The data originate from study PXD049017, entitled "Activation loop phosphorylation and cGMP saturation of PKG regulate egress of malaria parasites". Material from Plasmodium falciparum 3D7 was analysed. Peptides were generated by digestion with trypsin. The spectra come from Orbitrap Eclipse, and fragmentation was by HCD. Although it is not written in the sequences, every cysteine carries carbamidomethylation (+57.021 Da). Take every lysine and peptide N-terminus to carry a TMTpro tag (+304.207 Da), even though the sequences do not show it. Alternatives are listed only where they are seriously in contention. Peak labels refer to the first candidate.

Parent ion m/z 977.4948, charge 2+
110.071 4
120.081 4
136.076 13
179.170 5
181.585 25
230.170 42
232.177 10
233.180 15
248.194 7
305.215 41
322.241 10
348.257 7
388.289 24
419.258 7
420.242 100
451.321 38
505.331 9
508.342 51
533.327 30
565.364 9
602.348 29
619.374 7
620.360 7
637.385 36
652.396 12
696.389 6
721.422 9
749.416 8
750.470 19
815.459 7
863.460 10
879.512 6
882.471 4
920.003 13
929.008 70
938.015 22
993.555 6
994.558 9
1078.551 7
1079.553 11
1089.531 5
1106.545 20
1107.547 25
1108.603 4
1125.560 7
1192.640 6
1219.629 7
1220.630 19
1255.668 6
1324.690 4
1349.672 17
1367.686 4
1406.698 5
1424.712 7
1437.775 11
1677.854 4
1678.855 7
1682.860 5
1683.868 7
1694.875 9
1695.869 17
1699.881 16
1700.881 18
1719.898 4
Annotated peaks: 451.321 (y1 +K), 508.342 (y2 +G), 637.385 (y3 +E), 750.470 (y4 +I), 879.512 (y5 +E), 993.555 (y6 +N), 420.242 (b1 +D), 533.327 (b2 +L), 619.374 (y3-H2O), 620.360 (y3-NH3), 602.348 (b3-H3PO4), 749.416 (b4-H3PO4), 863.460 (b5-H3PO4), 1106.545 (b7-H3PO4), 1219.629 (b8-H3PO4), 505.331 (a2), 120.081 (F immonium), 305.215 (whole tag), 1107.547 (b7-H3PO4 iso1)
Proposed sequence: DLS[Phospho]FNNEIEGK
Certainty: very strong, 99%
Modifications: phosphorylation on S3 | Chemical formula: C70[13C]14H135N16[15N]4O30P | Matched intensity: 46% | Bond coverage: 8 of 10 | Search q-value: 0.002 | From protein: Vacuolar protein sorting-associated protein 9, putative (PF3D7_0815800, Q8IAZ5) | Taxon: Plasmodium falciparum | Precursor neutral mass: 1952.975 Da